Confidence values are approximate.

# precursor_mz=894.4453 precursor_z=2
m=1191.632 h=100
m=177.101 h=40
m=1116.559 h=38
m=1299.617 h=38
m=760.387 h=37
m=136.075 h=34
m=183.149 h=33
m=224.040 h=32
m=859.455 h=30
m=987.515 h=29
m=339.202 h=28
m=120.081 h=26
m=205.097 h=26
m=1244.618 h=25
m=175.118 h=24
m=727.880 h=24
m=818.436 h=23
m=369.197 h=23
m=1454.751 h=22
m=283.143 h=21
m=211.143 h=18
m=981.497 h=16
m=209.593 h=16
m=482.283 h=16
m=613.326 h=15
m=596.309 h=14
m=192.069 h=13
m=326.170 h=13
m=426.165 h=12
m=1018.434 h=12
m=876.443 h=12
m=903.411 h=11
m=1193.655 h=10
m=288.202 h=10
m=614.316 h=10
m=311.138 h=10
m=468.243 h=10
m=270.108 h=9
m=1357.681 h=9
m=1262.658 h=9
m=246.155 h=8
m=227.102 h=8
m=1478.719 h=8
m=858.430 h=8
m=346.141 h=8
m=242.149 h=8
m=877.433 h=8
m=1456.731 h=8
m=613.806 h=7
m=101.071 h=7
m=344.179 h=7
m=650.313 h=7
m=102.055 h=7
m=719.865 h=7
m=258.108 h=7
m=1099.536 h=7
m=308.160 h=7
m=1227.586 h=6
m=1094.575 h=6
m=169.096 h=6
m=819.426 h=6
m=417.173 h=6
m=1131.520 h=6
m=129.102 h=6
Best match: GFEPLQEQVFMLGHR, 99%
Calculated mass: 1786.8825 Da; Matched intensity: 43%; Backbone bonds with an ion: 12 of 14; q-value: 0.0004
Explained peaks: 177.101 is a2; 1116.559 is y9; 760.387 is y6; 859.455 is y7; 987.515 is y8; 339.202 is internal PLQ; 120.081 is imm(F); 205.097 is b2; 1244.618 is y10; 175.118 is y1; 727.880 is y12++; 369.197 is y3; 1454.751 is y12; 482.283 is y4; 613.326 is y5; 468.243 is internal EPLQ; 1357.681 is y11; 613.806 is y10-H2O++; 101.071 is imm(Q); 102.055 is imm(E); 1099.536 is y9-NH3; 1227.586 is y10-NH3

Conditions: Digestion of the proteins employed trypsin. Data acquired on Q Exactive HF.